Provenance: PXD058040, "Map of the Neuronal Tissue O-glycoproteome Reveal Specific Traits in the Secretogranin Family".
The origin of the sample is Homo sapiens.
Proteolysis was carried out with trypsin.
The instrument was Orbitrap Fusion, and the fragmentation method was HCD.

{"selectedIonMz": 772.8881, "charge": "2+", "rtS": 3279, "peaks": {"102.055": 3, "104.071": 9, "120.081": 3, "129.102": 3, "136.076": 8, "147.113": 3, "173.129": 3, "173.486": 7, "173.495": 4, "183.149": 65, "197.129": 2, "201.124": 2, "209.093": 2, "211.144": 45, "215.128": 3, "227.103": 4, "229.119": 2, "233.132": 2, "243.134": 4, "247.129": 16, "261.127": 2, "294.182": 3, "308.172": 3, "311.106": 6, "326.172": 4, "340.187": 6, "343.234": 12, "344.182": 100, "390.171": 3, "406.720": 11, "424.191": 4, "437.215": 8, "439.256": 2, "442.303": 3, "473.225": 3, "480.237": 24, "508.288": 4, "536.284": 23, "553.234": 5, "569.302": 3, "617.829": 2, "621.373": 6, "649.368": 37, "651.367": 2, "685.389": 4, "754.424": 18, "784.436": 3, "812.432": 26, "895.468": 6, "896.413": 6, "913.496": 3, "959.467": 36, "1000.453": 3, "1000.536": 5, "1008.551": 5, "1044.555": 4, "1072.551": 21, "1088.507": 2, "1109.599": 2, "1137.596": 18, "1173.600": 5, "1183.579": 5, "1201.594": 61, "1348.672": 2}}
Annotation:
247.129  y2
344.182  y3
473.225  y4
896.413  y7
308.172  b3
437.215  b4
536.284  b5
649.368  b6
812.432  b7
406.720  b7 2+
959.467  b8
480.237  b8 2+
1072.551  b9
1201.594  b10
229.119  y2-H2O
326.172  y3-H2O
895.468  b8-CH4SO
1008.551  b9-CH4SO
1137.596  b10-CH4SO
1183.579  b10-H2O
508.288  a5
621.373  a6
784.436  a7
1044.555  a9
1173.600  a10
183.149  int PI-CO
209.093  int EP-H2O
211.144  int PI
227.103  int EP
233.132  int M[+15.9949]I-CO
243.134  int LE
261.127  int M[+15.9949]I
311.106  int YM[+15.9949]
340.187  int IEP
390.171  int M[+15.9949]IE
424.191  int IYM[+15.9949]
553.234  int YM[+15.9949]IE
102.055  imm. E
136.076  imm. Y
Proposed peptides:
#1 HGLEVIYM[+15.9949]IEPID, high
Precursor error: +1.6 ppm
Backbone bonds with an ion: 9 of 12
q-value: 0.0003
Peptide ends: one end was not made by the enzyme
Order not fixed by the main ion series: H1-L3, I12-D13